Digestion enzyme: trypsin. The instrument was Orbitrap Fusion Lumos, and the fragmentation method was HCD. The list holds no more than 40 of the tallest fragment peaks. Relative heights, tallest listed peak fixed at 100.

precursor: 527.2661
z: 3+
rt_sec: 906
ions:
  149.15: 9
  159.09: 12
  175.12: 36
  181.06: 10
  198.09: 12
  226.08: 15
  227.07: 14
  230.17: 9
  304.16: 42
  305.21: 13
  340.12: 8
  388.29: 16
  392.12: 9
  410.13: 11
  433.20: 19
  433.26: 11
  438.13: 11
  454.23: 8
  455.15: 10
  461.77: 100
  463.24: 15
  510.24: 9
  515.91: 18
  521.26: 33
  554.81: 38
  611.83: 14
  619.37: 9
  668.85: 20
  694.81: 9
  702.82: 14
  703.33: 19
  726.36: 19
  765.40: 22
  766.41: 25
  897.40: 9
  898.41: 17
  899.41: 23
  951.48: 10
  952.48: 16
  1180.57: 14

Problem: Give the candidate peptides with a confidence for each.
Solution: QDNNWGK[+304.2071]EER (99%)

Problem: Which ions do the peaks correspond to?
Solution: 159.09 W immonium, 175.12 y(1), 226.08 b(2)-H2O, 227.07 b(2)-NH3, 304.16 y(2), 305.21 whole tag, 340.12 b(3)-H2O, 433.20 y(3), 433.26 y(4)²⁺, 455.15 b(4)-NH3, 461.77 y(5)²⁺, 521.26 parent-H2O³⁺, 554.81 y(6)²⁺, 611.83 y(7)²⁺, 619.37 internal-GK[+304.2071]E, 668.85 y(8)²⁺, 726.36 y(9)²⁺

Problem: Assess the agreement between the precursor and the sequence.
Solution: Calc. m/z 527.2643, error +3.4 ppm.

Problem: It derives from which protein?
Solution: Galectin-3 (Lgals3, P16110), residues 191 to 200.

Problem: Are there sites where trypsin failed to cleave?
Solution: The enzyme failed to cut after K7, giving a count of 1.